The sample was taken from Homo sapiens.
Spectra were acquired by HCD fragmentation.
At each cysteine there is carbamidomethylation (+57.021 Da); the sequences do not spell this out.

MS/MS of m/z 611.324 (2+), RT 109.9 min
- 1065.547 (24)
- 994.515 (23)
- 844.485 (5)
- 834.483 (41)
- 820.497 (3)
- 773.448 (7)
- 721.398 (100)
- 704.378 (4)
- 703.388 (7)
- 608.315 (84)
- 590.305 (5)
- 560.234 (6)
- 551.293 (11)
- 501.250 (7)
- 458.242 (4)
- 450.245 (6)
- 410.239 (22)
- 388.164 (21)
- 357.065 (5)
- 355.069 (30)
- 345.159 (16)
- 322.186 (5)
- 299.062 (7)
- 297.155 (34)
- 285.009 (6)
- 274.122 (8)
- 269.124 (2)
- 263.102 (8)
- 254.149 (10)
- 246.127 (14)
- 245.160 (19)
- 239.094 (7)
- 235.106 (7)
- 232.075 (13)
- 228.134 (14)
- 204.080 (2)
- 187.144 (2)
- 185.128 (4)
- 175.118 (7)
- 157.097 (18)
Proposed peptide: (+43.01)-LACIIGTQFR
How sure: 99%
Mods: carbamylation on the N-terminus | Elemental formula: C53H88N16O15S | Monoisotopic mass: 1220.6336 Da | Share of listed intensity explained: 70% | Bond coverage: 9 of 9 | Species: Homo sapiens | Precursor neutral mass: 1220.633 Da | Order taken from the database: none
Fragment ions: [(157.097, "b1"), (175.118, "y1"), (204.080, "int AC-28"), (228.134, "b2"), (232.075, "int AC"), (246.127, "int CI-28"), (274.122, "int CI"), (322.186, "y2"), (345.159, "int ACI"), (388.164, "b3"), (450.245, "y3"), (458.242, "int ACII"), (501.250, "b4"), (551.293, "y4"), (590.305, "y5-18"), (608.315, "y5"), (703.388, "y6-18"), (704.378, "y6-17"), (721.398, "y6"), (834.483, "y7"), (994.515, "y8"), (1065.547, "y9")]